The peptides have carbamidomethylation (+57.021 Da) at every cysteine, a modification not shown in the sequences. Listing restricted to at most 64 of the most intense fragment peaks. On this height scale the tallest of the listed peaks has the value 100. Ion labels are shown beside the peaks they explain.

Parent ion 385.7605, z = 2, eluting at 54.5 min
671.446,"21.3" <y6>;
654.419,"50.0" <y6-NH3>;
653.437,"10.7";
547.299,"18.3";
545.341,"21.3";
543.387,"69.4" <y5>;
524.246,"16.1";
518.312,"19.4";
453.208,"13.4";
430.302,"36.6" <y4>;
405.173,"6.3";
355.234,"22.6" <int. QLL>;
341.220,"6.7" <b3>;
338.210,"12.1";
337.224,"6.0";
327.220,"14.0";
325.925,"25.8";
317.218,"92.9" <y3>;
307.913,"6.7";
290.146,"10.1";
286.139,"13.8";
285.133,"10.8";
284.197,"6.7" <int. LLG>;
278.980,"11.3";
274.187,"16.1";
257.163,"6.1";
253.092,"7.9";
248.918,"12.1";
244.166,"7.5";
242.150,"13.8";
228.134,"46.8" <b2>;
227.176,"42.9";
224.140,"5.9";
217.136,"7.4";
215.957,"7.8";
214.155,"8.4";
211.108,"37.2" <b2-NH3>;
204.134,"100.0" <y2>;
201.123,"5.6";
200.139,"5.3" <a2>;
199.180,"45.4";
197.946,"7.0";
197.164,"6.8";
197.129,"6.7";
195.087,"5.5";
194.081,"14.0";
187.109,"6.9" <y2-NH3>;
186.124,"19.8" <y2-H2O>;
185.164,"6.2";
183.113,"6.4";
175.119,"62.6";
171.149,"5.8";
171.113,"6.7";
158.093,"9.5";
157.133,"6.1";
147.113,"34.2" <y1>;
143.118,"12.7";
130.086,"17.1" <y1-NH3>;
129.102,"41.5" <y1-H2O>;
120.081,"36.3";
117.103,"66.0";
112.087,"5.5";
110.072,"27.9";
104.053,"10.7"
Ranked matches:
* VQLLLGK: 0.98
Chemical formula: C36H67N9O9
Share of listed intensity explained: 47%
Backbone bonds with an ion: 6 of 6
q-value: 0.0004
Protein: DNA-directed RNA polymerase III subunit RPC4 (POLR3D, P05423)
Protein's organism: Homo sapiens
Measured neutral mass: 769.506 Da

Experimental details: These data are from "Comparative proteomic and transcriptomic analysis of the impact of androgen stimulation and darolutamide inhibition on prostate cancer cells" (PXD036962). The specimen is from Homo sapiens. Conditions of this sample: strain: VCaP; material: prostate cancer cell line. Digest: trypsin. Mass spectrometer: Q Exactive Plus. Fragmentation method: HCD.